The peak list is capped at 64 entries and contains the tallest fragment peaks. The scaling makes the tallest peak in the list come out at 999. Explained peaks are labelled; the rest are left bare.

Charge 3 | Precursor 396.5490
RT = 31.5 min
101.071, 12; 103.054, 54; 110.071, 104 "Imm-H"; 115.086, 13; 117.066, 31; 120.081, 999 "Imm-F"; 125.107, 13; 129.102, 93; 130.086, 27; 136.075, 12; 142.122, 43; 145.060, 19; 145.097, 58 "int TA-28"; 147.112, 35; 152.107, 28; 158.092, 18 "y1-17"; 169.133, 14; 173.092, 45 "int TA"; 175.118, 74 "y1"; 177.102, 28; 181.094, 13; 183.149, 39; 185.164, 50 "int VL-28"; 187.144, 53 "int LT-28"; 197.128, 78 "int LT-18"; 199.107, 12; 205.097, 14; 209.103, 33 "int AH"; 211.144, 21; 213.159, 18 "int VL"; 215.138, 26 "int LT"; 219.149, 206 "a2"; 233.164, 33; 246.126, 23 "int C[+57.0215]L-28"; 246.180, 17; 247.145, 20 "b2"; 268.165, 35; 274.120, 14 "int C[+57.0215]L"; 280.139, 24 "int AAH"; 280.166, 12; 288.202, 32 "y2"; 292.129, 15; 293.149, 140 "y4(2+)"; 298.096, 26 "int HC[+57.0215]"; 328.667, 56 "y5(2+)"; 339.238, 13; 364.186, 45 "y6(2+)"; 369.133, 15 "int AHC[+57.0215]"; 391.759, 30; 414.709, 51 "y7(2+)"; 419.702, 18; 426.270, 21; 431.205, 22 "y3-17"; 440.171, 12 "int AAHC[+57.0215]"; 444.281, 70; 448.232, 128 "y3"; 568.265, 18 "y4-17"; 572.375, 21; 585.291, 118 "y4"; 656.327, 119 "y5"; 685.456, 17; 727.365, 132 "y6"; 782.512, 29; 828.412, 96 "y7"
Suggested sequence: FVLTAAHC[+57.0215]LR
How sure: 0.99
Alternative assignments: n/a
Modified residues: carbamidomethylation on C8 | Theoretical neutral mass: 1186.6281 Da | Precursor error: -2.5 ppm | Intensity explained: 77% | Cleavages seen: 8 of 9 | Source protein: Myeloblastin (PRTN3, P24158) | Protein's organism: Homo sapiens | Measured neutral mass: 1186.625 Da

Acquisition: The study covers Mycobacterium tuberculosis and Homo sapiens. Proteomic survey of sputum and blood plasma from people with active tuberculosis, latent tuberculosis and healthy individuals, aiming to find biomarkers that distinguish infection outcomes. Conditions of this sample: extract: FASP tryptic digest. Cleaved with trypsin. The fragmentation method was HCD, and the measurements were made on Q Exactive.